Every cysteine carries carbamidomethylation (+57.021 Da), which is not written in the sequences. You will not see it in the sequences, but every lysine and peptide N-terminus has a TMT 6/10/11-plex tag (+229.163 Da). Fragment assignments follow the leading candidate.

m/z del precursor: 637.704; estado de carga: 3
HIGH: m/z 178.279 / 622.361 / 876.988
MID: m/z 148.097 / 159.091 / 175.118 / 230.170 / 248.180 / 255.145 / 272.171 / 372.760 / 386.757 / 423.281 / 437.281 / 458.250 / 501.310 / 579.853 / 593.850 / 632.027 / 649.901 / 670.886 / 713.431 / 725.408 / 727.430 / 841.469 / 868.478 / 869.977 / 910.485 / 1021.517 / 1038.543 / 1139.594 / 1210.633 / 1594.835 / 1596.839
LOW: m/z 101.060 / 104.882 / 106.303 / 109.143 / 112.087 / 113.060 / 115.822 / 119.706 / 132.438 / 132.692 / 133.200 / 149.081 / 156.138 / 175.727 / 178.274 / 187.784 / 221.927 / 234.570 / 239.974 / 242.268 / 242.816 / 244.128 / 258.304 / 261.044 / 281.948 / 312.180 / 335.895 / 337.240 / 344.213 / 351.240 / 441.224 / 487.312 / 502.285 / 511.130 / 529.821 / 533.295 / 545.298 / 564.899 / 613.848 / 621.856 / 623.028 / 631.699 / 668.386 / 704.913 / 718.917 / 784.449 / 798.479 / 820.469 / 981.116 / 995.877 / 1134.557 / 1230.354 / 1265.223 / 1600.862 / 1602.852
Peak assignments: 175.118 y1 +R | 272.171 y2 +P | 458.250 y3 +W | 668.386 y5 +PI | 725.408 y6 +G | 910.485 y8 +GQ | 1038.543 y9 +Q | 1139.594 y10 +T | 1210.633 y11 +A | 784.449 y12++ +K | 344.213 b1 +N | 351.240 b2++ +K | 386.757 b3++ +A | 437.281 b4++ +T | 501.310 b5++ +Q | 529.821 b6++ +G | 593.850 b7++ +Q | 622.361 b8++ +G | 670.886 b9++ +P | 727.430 b10++ +I | 820.469 b11++ +W | 255.145 y2-NH3 | 441.224 y3-NH3 | 1021.517 y9-NH3 | 613.848 b8-NH3++ | 718.917 b10-NH3++ | 631.699 p-H2O+++ | 632.027 p-NH3+++ | 112.087 Imm-R-NH3 | 159.091 Imm-W | 230.170 cleaved tag
Match: NKATQGQGPIWPR
Probability: 99%
Mods: only the fixed ones
Formula: C80[13C]8H141N23[15N]2O22
Intensity explained: 46%
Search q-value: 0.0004

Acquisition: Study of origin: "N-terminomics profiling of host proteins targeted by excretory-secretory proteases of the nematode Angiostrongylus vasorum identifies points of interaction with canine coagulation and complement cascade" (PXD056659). The study covers Canis lupus familiaris and Angiostrongylus vasorum. The sample: material: serum; health: healthy; tmt channels: Angiostrongylus vasorum ESP-treated and PBS control, 5 dogs each; extract: post-polymer N-terminal peptides (TAILS). Enzyme used for proteolysis: trypsin. Acquisition: HCD on Orbitrap Fusion Lumos.